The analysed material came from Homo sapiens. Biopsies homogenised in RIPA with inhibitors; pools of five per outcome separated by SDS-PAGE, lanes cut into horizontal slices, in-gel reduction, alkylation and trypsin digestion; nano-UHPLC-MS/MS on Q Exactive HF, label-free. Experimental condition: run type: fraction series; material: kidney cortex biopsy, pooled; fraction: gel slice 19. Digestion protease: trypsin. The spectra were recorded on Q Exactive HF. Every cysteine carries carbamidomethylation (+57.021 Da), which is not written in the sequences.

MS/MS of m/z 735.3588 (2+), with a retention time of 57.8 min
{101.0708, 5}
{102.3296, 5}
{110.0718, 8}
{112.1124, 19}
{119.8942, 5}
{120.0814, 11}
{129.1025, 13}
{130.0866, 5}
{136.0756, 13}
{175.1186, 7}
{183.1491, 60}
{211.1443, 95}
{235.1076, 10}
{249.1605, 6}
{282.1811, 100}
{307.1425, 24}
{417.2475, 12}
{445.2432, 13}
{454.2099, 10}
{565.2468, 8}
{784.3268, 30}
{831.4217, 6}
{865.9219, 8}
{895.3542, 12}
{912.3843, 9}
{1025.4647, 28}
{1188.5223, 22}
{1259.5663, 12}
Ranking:
- [+26.0157]-IAAYLQSDQFCK (prob. 0.85)
Precursor mass error: +0.7 ppm
Bonds covered: 7 of 11
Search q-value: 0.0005
Protein: Glutathione S-transferase Mu 3 (GSTM3, P21266)
Location: 198-209
Observed mass: 1468.703 Da
Residues whose order the peaks leave open: I1-A2, S7-Q9, C11-K12
Assignments:
101.0708: immonium Q
112.1124: a1
120.0814: immonium F
129.1025: y1-H2O
130.0866: y1-NH3
136.0756: immonium Y
183.1491: a2
211.1443: b2
235.1076: int. AY
282.1811: b3
307.1425: y2
417.2475: a4
445.2432: b4
454.2099: y3
565.2468: y4-NH3
784.3268: y6
895.3542: y7-NH3
912.3843: y7
1025.4647: y8
1188.5223: y9
1259.5663: y10